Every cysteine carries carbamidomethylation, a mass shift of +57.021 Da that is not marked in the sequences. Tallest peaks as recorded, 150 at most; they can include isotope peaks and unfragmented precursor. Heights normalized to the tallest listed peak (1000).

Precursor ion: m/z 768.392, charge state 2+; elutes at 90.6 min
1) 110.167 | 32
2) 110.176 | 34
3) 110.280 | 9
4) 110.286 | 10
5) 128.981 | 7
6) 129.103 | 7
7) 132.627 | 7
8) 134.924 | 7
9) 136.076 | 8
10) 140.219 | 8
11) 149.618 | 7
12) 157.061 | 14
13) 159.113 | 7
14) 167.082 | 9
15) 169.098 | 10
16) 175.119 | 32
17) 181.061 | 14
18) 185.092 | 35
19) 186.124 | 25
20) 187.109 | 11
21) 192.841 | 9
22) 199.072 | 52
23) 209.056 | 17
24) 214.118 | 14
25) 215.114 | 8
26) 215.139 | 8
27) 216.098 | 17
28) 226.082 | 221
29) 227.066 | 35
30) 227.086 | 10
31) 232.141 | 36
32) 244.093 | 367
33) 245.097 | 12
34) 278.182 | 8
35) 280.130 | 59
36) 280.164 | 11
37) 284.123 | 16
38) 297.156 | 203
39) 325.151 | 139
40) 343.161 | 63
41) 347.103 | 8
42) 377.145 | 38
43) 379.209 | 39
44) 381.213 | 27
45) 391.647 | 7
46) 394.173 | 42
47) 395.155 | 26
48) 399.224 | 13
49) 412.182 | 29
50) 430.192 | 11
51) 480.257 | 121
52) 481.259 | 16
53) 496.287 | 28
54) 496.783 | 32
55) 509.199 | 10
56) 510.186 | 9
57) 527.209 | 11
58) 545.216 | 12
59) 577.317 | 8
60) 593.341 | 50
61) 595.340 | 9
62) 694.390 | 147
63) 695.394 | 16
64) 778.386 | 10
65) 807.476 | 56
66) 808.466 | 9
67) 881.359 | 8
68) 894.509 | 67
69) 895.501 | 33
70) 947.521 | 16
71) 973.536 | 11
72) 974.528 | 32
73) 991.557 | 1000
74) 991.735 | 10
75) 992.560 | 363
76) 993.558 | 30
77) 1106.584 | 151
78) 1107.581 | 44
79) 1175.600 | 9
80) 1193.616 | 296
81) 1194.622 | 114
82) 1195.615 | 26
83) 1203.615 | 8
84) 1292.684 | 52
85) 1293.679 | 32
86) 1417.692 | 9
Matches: {"ENVSDPSLTITFGR": 0.99}
Molecular formula: C66H106N18O24 | Bonds covered: 12 of 13 | Source protein: Lysosome-associated membrane glycoprotein 1 (Lamp1, P11438) | Observed mass: 1534.769 Da
Matched peaks: 991.557 [y9]; 244.093 [b2]; 992.560 [y9 isotope]; 1193.616 [y11]; 226.082 [b2-H2O]; 1106.584 [y10]; 694.390 [y6]; 325.151 [b3-H2O]; 480.257 [y4]; 1194.622 [y11 isotope]; 894.509 [y8]; 343.161 [b3]; 807.476 [y7]; 1292.684 [y12]; 593.341 [y5]; 1107.581 [y10 isotope]; 379.209 [y3]; 232.141 [y2]; 227.066 [b2-NH3]; 185.092 [internal PS]; 1293.679 [y12 isotope]; 175.119 [y1]; 974.528 [y9-NH3]; 993.558 [y9 2nd isotope]; 412.182 [b4-H2O]; 496.287 [y9++]; 1195.615 [y11 2nd isotope]; 186.124 [internal NV-CO]; 216.098 [a2]; 481.259 [y4 isotope]; 695.394 [y6 isotope]; 214.118 [internal NV]; 399.224 [internal PSLT]; 245.097 [b2 isotope]; 545.216 [b5]; 187.109 [internal VS]; 430.192 [b4]; 527.209 [b5-H2O]; 169.098 [internal VS-H2O]; 227.086 [b2-H2O isotope]; 167.082 [internal PS-H2O]; 1175.600 [y11-H2O]; 215.114 [y2-NH3]; 215.139 [internal LT]; 159.113 [internal VS-CO]

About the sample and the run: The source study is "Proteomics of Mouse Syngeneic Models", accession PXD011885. Sample: Mus musculus. Lysis in 100 mM sodium carbonate; 20,000 g pellet as membrane fraction solubilised in RIPA; FASP digestion with trypsin/LysC; nano-LC C18 EASY-Spray column on Q Exactive, label-free (LFQ). The protease used was trypsin. Data were collected with HCD fragmentation on Q Exactive.